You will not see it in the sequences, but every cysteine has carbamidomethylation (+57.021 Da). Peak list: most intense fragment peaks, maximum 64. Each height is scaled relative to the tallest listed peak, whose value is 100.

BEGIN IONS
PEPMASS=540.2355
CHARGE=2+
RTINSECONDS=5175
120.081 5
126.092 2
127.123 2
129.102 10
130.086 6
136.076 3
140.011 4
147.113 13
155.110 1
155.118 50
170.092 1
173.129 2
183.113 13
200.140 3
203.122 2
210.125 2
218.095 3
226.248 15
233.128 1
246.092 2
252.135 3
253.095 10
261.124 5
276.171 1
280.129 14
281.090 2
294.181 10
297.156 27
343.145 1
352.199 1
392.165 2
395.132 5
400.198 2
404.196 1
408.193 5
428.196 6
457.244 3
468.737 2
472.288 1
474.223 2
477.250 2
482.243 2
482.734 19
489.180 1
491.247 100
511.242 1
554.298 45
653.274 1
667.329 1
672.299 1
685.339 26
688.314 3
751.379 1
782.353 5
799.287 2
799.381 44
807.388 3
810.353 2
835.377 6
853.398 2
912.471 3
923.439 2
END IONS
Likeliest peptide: S(ph)INMPYFK
How sure: 0.99
Chemical formula: C47H71N10O15PS; Error: +0.5 ppm; Explained intensity: 72%; Precursor neutral mass: 1078.456 Da
Peak labels:
147.113,y1+
294.181,y2+
457.244,y3+
554.298,y4+
685.339,y5+
799.381,y6+
400.198,y6++
912.471,y7+
281.090,b2+
395.132,b3+
129.102,y1-H2O+
130.086,y1-NH3+
276.171,y2-H2O+
782.353,y6-NH3+
183.113,b2-H3PO4+
297.156,b3-H3PO4+
428.196,b4-H3PO4+
688.314,b6-H3PO4+
835.377,b7-H3PO4+
140.011,a1+
253.095,a2+
491.247,prec-H3PO4++
218.095,int. NM-CO
233.128,int. PY-CO
246.092,int. NM
261.124,int. PY
343.145,int. NMP
392.165,int. MPY
408.193,int. PYF
120.081,F immonium
136.076,Y immonium

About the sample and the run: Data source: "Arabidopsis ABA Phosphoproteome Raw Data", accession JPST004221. The sample comes from Arabidopsis thaliana. Cleaved with trypsin. The spectra come from Q Exactive, and fragmentation was by HCD.